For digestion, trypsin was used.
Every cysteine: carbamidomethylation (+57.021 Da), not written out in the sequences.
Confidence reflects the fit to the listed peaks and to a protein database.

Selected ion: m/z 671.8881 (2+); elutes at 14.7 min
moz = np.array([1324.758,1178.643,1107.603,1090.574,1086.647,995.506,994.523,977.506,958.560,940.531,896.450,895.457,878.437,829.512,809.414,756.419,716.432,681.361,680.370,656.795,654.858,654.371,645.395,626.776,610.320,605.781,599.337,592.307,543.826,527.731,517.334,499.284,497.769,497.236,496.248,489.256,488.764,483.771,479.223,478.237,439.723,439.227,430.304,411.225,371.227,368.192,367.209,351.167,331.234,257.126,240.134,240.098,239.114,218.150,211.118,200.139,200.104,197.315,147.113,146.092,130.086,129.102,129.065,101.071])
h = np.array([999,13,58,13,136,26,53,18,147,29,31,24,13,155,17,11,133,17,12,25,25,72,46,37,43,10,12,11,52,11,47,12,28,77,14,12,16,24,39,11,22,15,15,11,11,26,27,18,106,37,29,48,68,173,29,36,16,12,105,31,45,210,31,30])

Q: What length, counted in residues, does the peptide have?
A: It contains 12 residues.

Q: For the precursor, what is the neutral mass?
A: 1341.762 Da. Working: subtract the proton mass 1.00728 from the m/z, then multiply by 2.

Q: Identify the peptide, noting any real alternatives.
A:
1. QQKELAQSVIAK (confidence 99%)

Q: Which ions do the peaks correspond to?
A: 147.113 y(1)+ +K; 218.150 y(2)+ +A; 331.234 y(3)+ +I; 430.304 y(4)+ +V; 517.334 y(5)+ +S; 645.395 y(6)+ +Q; 716.432 y(7)+ +A; 829.512 y(8)+ +L; 958.560 y(9)+ +E; 1086.647 y(10)+ +K; 543.826 y(10)++; 257.126 b(2)+ +QQ; 129.102 y(1)-H2O+; 130.086 y(1)-NH3+; 200.139 y(2)-H2O+; 940.531 y(9)-H2O+; 599.337 y(11)-NH3++; 239.114 b(2)-H2O+; 240.098 b(2)-NH3+; 367.209 b(3)-H2O+; 368.192 b(3)-NH3+; 496.248 b(4)-H2O+; 497.236 b(4)-NH3+; 610.320 b(5)-NH3+; 680.370 b(6)-H2O+; 681.361 b(6)-NH3+; 809.414 b(7)-NH3+; 895.457 b(8)-H2O+; 896.450 b(8)-NH3+; 994.523 b(9)-H2O+; 995.506 b(9)-NH3+; 497.769 b(9)-H2O++; 1107.603 b(10)-H2O+; 1178.643 b(11)-H2O+; 101.071 a(1)+; 200.104 internal AQ; 371.227 internal KEL; 499.284 internal QKEL

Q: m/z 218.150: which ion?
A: mz=218.150; ion=y(2)+; description=the last 2 residues (AK), charge 1+

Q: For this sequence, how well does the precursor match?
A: Theoretical m/z = 671.8881, thus error = 0.0 ppm.